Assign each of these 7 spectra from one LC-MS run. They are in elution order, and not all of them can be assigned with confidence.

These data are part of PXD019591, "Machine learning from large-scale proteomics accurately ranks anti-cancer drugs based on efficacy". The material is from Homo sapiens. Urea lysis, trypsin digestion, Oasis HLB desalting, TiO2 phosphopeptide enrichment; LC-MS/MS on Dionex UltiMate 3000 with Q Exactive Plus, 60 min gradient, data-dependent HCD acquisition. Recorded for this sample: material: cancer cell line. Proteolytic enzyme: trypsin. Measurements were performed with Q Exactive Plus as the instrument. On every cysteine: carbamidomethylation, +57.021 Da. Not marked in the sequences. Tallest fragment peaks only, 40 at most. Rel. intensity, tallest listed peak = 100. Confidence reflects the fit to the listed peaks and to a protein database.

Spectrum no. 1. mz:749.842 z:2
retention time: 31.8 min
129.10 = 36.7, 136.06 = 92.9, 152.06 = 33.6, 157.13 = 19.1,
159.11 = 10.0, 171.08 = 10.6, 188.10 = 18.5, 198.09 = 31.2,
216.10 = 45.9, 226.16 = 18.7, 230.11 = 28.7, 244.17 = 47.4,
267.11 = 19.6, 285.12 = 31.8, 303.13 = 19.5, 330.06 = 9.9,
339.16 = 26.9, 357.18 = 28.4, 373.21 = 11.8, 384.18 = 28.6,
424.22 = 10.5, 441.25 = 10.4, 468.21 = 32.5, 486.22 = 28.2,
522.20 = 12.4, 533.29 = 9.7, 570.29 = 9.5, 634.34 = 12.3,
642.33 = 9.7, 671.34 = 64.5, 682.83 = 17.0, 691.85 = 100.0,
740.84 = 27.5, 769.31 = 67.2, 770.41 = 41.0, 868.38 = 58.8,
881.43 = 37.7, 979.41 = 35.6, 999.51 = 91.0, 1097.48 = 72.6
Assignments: 244.17: y2 +PK, 769.31: y6, 868.38: y7 +V, 1097.48: y9 +TQ, 216.10: b2 +QS, 303.13: b3 +S, 129.10: y1-18, 226.16: y2-18, 441.25: y4-98, 522.20: y4-17, 570.29: y5-98, 671.34: y6-98, 979.41: y8-17, 999.51: y9-98, 198.09: b2-18, 285.12: b3-18, 384.18: b4-18, 486.22: b5-17, 188.10: a2, 740.84: p-18^2, 230.11: internal TQ
Peptide: QSSVTQVTEQS[Phospho]PK
Match confidence: 99%
Modified residues: phosphorylation on S11
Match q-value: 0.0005
Protein: Zinc finger protein 638 (ZNF638, Q14966)
Order not fixed by the main ion series: Q1-S2, T5-Q6, T8-S11, P12-K13

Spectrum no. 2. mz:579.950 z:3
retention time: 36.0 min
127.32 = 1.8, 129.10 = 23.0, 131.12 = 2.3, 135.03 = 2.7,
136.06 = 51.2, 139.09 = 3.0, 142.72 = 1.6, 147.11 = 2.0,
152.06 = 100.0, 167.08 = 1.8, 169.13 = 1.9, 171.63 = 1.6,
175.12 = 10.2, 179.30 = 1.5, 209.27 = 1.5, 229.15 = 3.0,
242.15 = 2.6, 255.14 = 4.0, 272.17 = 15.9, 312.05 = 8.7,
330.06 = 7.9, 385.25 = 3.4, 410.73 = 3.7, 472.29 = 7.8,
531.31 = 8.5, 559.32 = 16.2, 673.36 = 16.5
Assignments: 175.12: y1 +R, 272.17: y2 +P, 385.25: y3 +I, 472.29: y4 +S, 559.32: y5 +S, 673.36: y6 +N, 255.14: y2-17
Peptide: KLMHSSS[Phospho]LTNSSIPR
Match confidence: 30%
Lower-ranked matches: KLMHS[Phospho]SSLTNSSIPR, probability 25%; KLMHSS[Phospho]SLTNSSIPR, probability 25%; KLMHSSSLT[Phospho]NSSIPR, probability 5%
Protein: 3',5'-cyclic-AMP phosphodiesterase 4D (PDE4D, Q08499)

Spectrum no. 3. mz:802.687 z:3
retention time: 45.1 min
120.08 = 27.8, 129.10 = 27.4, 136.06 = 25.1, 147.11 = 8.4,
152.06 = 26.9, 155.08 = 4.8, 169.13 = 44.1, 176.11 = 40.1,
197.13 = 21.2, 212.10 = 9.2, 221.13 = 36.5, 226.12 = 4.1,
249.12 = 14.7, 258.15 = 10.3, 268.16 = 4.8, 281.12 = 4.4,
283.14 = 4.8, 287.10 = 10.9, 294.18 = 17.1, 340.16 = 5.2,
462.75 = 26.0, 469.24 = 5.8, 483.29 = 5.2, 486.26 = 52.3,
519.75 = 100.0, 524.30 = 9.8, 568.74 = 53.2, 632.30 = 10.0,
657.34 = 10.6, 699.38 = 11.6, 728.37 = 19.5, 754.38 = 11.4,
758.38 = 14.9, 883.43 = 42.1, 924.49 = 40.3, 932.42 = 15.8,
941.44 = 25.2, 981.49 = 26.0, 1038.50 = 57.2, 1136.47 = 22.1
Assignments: 147.11: y1 +K, 486.26: y4 +PNQ, 758.38: y7 +GSQ, 1136.47: y11, 568.74: y11^2, 249.12: b2 +FT, 129.10: y1-18, 258.15: y2-17, 469.24: y4-17, 941.44: y10-98, 1038.50: y11-98, 519.75: y11-98^2, 632.30: y14-98^2, 932.42: y19-98^2, 221.13: a2, 155.08: internal PG, 169.13: internal PV-28, 197.13: internal PV, 212.10: internal PN, 226.12: internal QP, 268.16: internal PVA, 340.16: internal QPN, 483.29: internal PVASK, 120.08: imm F
Peptide: FTPVASKFS[Phospho]PGAPGGS[Phospho]GSQPNQK
Match confidence: 75%
Lower-ranked matches: FTPVAS[Phospho]KFSPGAPGGS[Phospho]GSQPNQK, probability 10%
Protein: Zyxin (ZYX, Q15942)

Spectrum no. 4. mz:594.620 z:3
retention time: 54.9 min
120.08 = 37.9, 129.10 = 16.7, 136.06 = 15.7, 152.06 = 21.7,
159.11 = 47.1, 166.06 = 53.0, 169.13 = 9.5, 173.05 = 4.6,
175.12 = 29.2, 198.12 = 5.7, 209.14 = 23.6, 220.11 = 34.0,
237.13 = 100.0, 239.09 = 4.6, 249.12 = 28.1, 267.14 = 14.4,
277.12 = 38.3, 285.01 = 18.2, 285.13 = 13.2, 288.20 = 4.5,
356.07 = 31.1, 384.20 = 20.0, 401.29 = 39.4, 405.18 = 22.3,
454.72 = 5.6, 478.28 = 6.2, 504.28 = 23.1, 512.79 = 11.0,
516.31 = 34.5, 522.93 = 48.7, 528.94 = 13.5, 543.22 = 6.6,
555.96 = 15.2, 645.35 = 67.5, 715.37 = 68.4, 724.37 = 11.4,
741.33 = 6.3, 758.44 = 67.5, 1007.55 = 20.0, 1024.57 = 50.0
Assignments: 175.12: y1 +R, 288.20: y2 +L, 401.29: y3 +L, 516.31: y4 +D, 645.35: y5 +E, 758.44: y6 +L, 237.13: b2 +VH, 384.20: b3 +F, 478.28: y8-98^2, 724.37: y12-98^2, 209.14: a2, 249.12: internal FE-28, 277.12: internal FE, 285.13: internal HF, 543.22: internal HFEE, 120.08: imm F
Peptide: VHFEESS[Phospho]KLEDLLR
Match confidence: 85%
Lower-ranked matches: VHFEES[Phospho]SKLEDLLR, probability 15%
Modified residues: phosphorylation on S7
Protein: X-ray repair cross-complementing protein 6 (XRCC6, P12956)
Order not fixed by the main ion series: V1-H2, E4-K8

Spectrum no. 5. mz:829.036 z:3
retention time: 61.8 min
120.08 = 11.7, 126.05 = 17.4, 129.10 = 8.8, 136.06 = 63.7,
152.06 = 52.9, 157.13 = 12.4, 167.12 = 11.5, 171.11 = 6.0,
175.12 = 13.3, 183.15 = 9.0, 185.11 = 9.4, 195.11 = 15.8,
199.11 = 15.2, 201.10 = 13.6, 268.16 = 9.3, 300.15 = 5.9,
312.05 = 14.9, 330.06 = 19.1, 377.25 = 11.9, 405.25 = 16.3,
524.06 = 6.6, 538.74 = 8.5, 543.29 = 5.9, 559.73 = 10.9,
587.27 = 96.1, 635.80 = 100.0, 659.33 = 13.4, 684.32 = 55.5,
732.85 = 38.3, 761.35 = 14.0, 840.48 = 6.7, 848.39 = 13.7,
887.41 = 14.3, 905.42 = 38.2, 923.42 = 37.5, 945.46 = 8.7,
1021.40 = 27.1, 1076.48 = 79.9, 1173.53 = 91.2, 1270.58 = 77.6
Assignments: 175.12: y1 +R, 761.35: y6, 848.39: y7 +S, 1076.48: y9 +PM, 538.74: y9^2, 1173.53: y10 +P, 587.27: y10^2, 1270.58: y11 +P, 635.80: y11^2, 684.32: y12^2 +P, 732.85: y13^2 +P, 1021.40: b10, 923.42: b10-98, 167.12: internal PP-28, 195.11: internal PP, 405.25: internal PPPL
Peptide: GSSMSS[Phospho]PPPLPPPPPMSPSWSER
Match confidence: 50%
Lower-ranked matches: GSSMS[Phospho]SPPPLPPPPPMSPSWSER, probability 20%; GSS[Phospho]MSSPPPLPPPPPMSPSWSER, probability 10%; GS[Phospho]SMSSPPPLPPPPPMSPSWSER, probability 10%
Protein: Isoform 2 of Synaptopodin (SYNPO, Q8N3V7-2)

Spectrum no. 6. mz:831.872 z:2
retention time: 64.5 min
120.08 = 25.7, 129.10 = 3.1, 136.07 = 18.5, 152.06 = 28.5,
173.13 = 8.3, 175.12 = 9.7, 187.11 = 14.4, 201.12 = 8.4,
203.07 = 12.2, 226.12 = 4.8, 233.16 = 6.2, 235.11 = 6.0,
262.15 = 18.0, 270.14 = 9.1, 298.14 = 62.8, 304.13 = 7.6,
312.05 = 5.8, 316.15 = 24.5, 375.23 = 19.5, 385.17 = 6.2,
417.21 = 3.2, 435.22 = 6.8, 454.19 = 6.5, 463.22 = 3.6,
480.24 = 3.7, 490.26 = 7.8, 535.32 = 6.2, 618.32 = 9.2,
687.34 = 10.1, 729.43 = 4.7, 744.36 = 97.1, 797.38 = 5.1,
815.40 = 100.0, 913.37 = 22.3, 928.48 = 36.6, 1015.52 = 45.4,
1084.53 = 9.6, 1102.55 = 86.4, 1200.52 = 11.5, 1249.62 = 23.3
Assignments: 175.12: y1 +R, 262.15: y2 +S, 375.23: y3 +L, 490.26: y4 +D, 618.32: y5 +Q, 913.37: y8 +AGS[Phospho], 1200.52: y11 +SSL, 203.07: b2 +DS, 316.15: b3 +L, 463.22: b4 +F, 687.34: y6-98, 744.36: y7-98, 815.40: y8-98, 928.48: y9-98, 1015.52: y10-98, 1102.55: y11-98, 1249.62: y12-98, 298.14: b3-18, 435.22: a4, 173.13: internal SL-28, 201.12: internal SL, 235.11: internal FS, 120.08: imm F
Peptide: DSLFSSLAGS[Phospho]QDLSR
Match confidence: 99%
Modified residues: phosphorylation on S10
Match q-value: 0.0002
Protein: Rho guanine nucleotide exchange factor 18 (ARHGEF18, Q6ZSZ5)
Order not fixed by the main ion series: D1-S2, S5-L7, A8-S10

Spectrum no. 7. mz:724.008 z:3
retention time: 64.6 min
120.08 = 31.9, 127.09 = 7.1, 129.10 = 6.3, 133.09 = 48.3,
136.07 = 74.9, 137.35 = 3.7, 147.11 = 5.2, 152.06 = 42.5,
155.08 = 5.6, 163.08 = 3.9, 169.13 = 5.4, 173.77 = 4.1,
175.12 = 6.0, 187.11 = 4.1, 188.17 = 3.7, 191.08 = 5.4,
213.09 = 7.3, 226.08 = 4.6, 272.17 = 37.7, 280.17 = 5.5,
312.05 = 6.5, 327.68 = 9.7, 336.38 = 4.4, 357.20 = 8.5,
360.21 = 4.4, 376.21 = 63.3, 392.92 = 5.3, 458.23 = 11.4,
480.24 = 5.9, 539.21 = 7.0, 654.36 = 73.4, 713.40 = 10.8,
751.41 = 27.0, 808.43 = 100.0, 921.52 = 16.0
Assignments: 175.12: y1 +R, 272.17: y2 +P, 458.23: y4 +GE, 654.36: y6 +PV, 327.68: y6^2, 751.41: y7 +P, 376.21: y7^2, 808.43: y8 +G, 921.52: y9 +L, 213.09: b2-18, 539.21: b4-18, 127.09: internal GP-28, 155.08: internal GP, 480.24: internal PPVGE
Peptide: ETYYLSDS[Phospho]PLLGPPVGEPR
Match confidence: 60%
Lower-ranked matches: ETYYLS[Phospho]DSPLLGPPVGEPR, probability 15%; ET[Phospho]YYLSDSPLLGPPVGEPR, probability 10%
Protein: G2 and S phase-expressed protein 1 (GTSE1, Q9NYZ3)